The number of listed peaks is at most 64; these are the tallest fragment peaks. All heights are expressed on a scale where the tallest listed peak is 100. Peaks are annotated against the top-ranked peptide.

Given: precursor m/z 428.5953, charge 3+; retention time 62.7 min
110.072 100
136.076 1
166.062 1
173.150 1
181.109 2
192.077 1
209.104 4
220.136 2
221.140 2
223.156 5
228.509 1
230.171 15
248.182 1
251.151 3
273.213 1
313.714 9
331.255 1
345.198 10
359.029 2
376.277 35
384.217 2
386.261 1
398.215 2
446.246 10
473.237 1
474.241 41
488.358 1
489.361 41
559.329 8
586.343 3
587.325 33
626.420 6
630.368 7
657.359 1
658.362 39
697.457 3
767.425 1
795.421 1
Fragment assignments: 110.072: Imm-H, 474.241: b2, 489.361: y2, 658.362: b4, 376.277: y1, 587.325: b3, 230.171: tag ion, 345.198: b1, 446.246: a2, 313.714: y3^2+, 559.329: a3, 630.368: a4, 626.420: y3, 223.156: internal-HL-28, 209.104: internal-AH, 251.151: internal-HL, 697.457: y4, 181.109: internal-AH-28, 398.215: b5^2+, 767.425: a5, 795.421: b5
Peptide call: [+229.1629]-DEIAHLK[+229.1629]
Chance of being right: 0.99
Other candidates: -
PTMs: a TMT 6/10/11-plex tag on the N-terminus and a TMT 6/10/11-plex tag on K7
Formula: C52[13C]8H100N12[15N]2O16
Theoretical neutral mass: 1282.7651 Da
Share of listed intensity explained: 94%
From protein: Sphingolipid long chain base-responsive protein LSP1 (LSP1, Q12230)
Taxon: Saccharomyces cerevisiae
Precursor neutral mass: 1282.764 Da

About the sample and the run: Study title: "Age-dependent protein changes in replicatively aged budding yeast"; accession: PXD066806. Species sampled: Saccharomyces cerevisiae. Proteins were subjected to digestion with trypsin. Instrument for these spectra: Q Exactive.